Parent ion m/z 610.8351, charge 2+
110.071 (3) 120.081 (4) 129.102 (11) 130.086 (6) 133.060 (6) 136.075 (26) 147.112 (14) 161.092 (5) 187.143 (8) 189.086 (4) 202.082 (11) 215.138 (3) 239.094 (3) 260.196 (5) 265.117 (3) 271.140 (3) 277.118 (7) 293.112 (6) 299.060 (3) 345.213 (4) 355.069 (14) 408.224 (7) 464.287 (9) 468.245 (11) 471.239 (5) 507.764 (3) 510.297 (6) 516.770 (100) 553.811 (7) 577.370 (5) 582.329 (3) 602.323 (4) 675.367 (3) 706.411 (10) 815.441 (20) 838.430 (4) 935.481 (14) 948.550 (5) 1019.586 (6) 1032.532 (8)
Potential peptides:
  SNAK[+114.0429]EIGFIK (prob. 0.99)
Modified residues: a diglycine remnant of ubiquitin on K4 | Elemental formula: C54H89N15O17 | Error: -0.4 ppm | Explained intensity: 25% | Precursor neutral mass: 1219.656 Da | Order not fixed by the main ion series: S1-N2, G7-F8
Marked peaks:
110.071 (3) [?] 120.081 (4) [F immonium] 129.102 (11) [y1-H2O+] 130.086 (6) [y1-NH3+] 133.060 (6) [?] 136.075 (26) [?] 147.112 (14) [y1+] 161.092 (5) [?] 187.143 (8) [?] 189.086 (4) [?] 202.082 (11) [b2+] 215.138 (3) [?] 239.094 (3) [?] 260.196 (5) [y2+] 265.117 (3) [?] 271.140 (3) [?] 277.118 (7) [?] 293.112 (6) [?] 299.060 (3) [?] 345.213 (4) [?] 355.069 (14) [?] 408.224 (7) [?] 464.287 (9) [y4+] 468.245 (11) [?] 471.239 (5) [?] 507.764 (3) [?] 510.297 (6) [y8++] 516.770 (100) [?] 553.811 (7) [?] 577.370 (5) [y5+] 582.329 (3) [?] 602.323 (4) [p-NH3++] 675.367 (3) [?] 706.411 (10) [y6+] 815.441 (20) [?] 838.430 (4) [?] 935.481 (14) [?] 948.550 (5) [y7+] 1019.586 (6) [y8+] 1032.532 (8) [?]
Probably co-isolated: TSPPYGLETQK/2 at m/z 610.81, with b2+ 189.086, y6+ 675.367, y7+ 838.430, y8+ 935.481, y9+ 1032.532

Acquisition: The analysed material came from Arabidopsis thaliana. The sample: material: seedling; treatment: dexamethasone (DEX); dose: 10 uM; time: 6 h; medium: Murashige and Skoog medium; extract: ubiquitin remnant (K-ε-GG) peptide immunoprecipitation. Cleaved with trypsin. Fragment spectra were generated by HCD and measured on Q Exactive Plus.